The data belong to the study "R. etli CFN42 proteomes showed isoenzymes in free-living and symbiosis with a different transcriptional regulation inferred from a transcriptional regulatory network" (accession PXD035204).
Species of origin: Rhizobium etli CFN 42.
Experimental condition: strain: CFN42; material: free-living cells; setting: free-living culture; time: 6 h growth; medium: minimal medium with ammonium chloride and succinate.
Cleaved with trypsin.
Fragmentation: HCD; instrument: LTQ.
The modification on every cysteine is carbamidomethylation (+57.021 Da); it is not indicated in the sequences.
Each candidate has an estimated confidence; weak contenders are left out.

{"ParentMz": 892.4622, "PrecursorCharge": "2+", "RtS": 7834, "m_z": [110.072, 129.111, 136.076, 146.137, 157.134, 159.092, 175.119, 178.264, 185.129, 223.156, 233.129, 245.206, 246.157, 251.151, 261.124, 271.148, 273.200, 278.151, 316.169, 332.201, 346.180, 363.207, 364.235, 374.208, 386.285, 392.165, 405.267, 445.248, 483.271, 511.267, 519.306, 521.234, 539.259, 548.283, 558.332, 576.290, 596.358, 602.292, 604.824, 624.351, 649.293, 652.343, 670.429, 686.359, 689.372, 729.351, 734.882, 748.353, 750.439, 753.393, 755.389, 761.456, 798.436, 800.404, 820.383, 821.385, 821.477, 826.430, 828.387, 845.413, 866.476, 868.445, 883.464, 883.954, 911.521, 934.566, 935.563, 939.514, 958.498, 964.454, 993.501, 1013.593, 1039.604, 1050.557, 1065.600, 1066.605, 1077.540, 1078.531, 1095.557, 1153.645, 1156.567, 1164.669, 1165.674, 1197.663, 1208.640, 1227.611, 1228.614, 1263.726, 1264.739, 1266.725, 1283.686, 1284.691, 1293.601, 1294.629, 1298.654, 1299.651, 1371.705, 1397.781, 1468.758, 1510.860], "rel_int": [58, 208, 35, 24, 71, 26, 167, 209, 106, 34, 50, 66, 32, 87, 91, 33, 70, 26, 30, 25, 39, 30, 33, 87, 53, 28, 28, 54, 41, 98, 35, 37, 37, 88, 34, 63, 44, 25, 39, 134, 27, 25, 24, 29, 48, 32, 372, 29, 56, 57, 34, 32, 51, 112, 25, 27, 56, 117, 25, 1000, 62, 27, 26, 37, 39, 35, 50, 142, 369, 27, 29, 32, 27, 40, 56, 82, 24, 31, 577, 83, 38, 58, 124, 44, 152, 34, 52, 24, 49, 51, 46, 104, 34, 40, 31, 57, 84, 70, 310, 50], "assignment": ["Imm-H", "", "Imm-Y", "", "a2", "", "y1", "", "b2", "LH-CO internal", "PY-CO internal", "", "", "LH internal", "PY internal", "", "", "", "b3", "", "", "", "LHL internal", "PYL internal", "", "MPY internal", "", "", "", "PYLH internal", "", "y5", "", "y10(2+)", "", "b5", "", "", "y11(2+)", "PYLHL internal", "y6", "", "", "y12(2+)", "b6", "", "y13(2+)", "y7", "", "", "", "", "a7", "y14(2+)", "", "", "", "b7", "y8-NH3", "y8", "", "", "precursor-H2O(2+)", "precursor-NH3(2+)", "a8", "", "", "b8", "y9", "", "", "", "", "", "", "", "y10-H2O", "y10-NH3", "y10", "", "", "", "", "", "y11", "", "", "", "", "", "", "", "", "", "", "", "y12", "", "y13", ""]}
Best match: ALMPYLHLPVQSGSDR
Estimated confidence: 99%
PTMs: none; Chemical formula: C79H126N22O23S; Theoretical neutral mass: 1782.9087 Da; Intensity explained: 63%; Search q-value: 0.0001; Species: Rhizobium etli; Precursor neutral mass: 1782.910 Da; Order not fixed by the main ion series: A1-L2, S12-D15